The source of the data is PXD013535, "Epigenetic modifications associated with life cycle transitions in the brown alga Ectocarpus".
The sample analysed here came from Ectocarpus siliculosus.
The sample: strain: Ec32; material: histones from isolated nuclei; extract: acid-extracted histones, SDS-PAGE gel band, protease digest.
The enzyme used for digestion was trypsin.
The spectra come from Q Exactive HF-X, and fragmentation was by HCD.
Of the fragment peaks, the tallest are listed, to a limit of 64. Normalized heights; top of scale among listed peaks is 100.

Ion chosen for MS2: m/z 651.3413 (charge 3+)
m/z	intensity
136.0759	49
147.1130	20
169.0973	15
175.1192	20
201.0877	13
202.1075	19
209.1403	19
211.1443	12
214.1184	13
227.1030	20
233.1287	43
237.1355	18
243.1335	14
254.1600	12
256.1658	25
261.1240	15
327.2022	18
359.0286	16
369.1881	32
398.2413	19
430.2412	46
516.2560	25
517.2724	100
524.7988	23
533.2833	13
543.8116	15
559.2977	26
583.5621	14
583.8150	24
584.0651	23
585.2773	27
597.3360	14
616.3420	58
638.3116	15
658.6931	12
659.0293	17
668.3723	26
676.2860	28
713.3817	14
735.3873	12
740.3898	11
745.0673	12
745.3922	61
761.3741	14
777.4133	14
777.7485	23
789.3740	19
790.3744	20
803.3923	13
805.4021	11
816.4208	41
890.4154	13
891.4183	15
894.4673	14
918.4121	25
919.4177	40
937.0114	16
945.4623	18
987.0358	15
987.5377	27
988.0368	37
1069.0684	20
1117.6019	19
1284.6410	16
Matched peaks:
y1	175.1192
internal AAA	214.1184
b3	256.1658
b4	327.2022
b5	398.2413
y4	430.2412
y5	517.2724
b7	597.3360
y6	616.3420
b8	668.3723
y8	816.4208
b10	894.4673
y9	945.4623
y12	1284.6410
Match: AALAAAQAPELEAEVSPTGR 0.99
Elemental formula: C83H138N24O30
Intensity explained: 29%
Bond coverage: 12 of 19
Observed mass: 1951.002 Da
Residues whose order the peaks leave open: A1-L3, A6-Q7, P9-E10, A13-E14, P17-G19